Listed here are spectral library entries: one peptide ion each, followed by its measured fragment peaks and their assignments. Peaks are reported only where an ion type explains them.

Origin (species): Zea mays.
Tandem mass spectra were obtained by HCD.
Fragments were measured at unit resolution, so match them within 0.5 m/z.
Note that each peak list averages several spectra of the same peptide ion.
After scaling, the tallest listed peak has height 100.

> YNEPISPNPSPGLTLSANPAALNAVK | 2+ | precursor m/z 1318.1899
147.23 = 13 "y1"
228.26 = 14 "y2-H2O"
246.29 = 11 "y2"
278.14 = 31 "b2"
317.30 = 16 "y3"
379.30 = 16 "a3"
390.16 = 12 "b3-NH3"
407.31 = 33 "b3"
431.37 = 35 "y4"
487.32 = 18 "b4-NH3"
504.28 = 16 "b4"
544.45 = 22 "y5"
589.36 = 13 "a5"
615.48 = 23 "y6"
616.57 = 12 "y6 13C"
617.51 = 19 "b5"
676.50 = 18 "a6"
686.43 = 14 "b6-H2O or y7"
704.51 = 27 "b6"
769.37 = 48 "y16++"
783.64 = 76 "y8"
784.56 = 29 "y8 13C"
861.31 = 46 "y18++"
887.55 = 11 "a8"
897.61 = 45 "y9"
898.61 = 30 "y9 13C"
915.47 = 21 "b8"
916.55 = 14 "b8 13C"
968.61 = 27 "y10"
969.73 = 17 "y10 13C"
1055.66 = 51 "y11"
1056.64 = 20 "y11 13C"
1168.69 = 22 "y12 or a11"
1269.80 = 41 "y13"
1270.75 = 23 "y13 13C"
1536.95 = 98 "y16"
1537.97 = 100 "y16 13C"
1721.08 = 75 "y18"
1722.08 = 60 "y18 13C"
1932.02 = 40 "y20 or b19-H2O"
Certainty: 99%

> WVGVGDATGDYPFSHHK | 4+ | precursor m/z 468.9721
286.22 = 19 "b2"
343.24 = 15 "b3"
376.82 = 52 "y6++"
414.34 = 9 "a4"
442.24 = 11 "b4"
458.43 = 34 "y7++"
481.30 = 12 "b5-H2O"
499.33 = 12 "b5"
508.32 = 29 "y4"
544.44 = 16 "y9++"
594.70 = 7 "y10++"
596.44 = 8 "b6-H2O"
614.42 = 16 "b6"
655.43 = 34 "y5"
656.45 = 13 "y5 13C"
734.47 = 16 "y6-H2O"
752.49 = 100 "y6"
753.48 = 38 "y6 13C"
915.52 = 15 "y7"
1087.54 = 6 "y9"
Certainty: 99%